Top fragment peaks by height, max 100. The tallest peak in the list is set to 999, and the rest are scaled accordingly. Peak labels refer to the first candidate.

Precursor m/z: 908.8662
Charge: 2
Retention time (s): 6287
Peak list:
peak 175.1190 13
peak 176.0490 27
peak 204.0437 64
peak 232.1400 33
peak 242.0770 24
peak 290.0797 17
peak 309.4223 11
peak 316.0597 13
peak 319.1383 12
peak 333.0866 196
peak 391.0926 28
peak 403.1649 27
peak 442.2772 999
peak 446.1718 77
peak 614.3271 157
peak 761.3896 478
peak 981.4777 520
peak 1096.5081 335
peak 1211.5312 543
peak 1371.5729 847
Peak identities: y1 +R 175.1190; y2 +G 232.1400; y4 +PL 442.2772; y6 +GD 614.3271; y7 +F 761.3896; y9 +GY 981.4777; y10 +D 1096.5081; y11 +D 1211.5312; y12 +C[Carbamidomethyl] 1371.5729; b1 +[Carbamyl]-C[Carbamidomethyl] 204.0437; b2 +E 333.0866; b3 +L 446.1718; a1 176.0490; int. C[Carbamidomethyl]DD 391.0926; int. ELC[Carbamidomethyl] 403.1649
ID: [Carbamyl]-C[Carbamidomethyl]ELC[Carbamidomethyl]DDGYFGDPLGR
Confidence: 90%
Formula: C75H109N21O28S2 | Theoretical neutral mass: 1815.7192 Da | Precursor mass error: -0.8 ppm | Matched intensity: 98% | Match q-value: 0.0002

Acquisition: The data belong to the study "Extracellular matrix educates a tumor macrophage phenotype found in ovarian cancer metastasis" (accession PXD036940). This sample is of Homo sapiens origin. The study asks whether the tumor extracellular matrix directly educates tumor-associated macrophage phenotypes in ovarian cancer omental metastasis. Patient metastatic tissues were decellularized, and their ECM composition was profiled by ECM-focused proteomics; these profiles were grouped into ECM composition groups and related to disease score and immune cell counts. Monocytes were then cultured on the decellularized tissues. Conditions of this sample: clinical group: ovarian cancer metastasis; extract: ECM enrichment, urea solubilization, trypsin digest. The digest was prepared with trypsin. Which instrument? Q Exactive.